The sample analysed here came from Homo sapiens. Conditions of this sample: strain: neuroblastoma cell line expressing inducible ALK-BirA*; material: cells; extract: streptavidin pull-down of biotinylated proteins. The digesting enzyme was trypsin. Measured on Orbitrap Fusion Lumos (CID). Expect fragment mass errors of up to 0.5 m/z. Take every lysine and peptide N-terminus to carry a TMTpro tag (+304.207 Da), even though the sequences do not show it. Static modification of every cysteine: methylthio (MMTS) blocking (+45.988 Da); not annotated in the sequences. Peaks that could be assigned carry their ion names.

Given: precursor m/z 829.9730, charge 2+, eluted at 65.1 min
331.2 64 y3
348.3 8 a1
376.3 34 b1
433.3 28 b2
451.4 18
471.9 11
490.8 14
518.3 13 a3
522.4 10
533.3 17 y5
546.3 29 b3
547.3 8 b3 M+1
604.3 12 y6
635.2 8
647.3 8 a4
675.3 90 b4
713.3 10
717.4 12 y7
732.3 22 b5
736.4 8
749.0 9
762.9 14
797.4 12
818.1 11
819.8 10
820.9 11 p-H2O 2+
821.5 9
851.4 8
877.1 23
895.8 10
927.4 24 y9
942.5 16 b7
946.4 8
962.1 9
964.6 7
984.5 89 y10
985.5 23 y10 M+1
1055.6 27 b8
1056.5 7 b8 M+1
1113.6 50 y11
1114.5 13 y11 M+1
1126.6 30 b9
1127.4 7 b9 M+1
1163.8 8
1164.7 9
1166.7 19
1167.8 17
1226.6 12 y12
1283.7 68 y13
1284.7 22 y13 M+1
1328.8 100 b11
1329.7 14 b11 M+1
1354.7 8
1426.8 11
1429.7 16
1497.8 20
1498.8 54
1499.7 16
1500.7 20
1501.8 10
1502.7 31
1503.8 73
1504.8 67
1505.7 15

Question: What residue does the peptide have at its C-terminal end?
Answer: That is arginine (R).

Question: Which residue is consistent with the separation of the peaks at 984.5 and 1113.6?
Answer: The residue matching the gap of 129.1 is glutamate (E), residue mass 129.0.

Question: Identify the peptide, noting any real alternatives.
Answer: {"AGIEGPLLASDVGR": "secure, 99%"}

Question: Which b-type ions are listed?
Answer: b1, b2, b3, b4, b5, b7, b8, b9 and b11.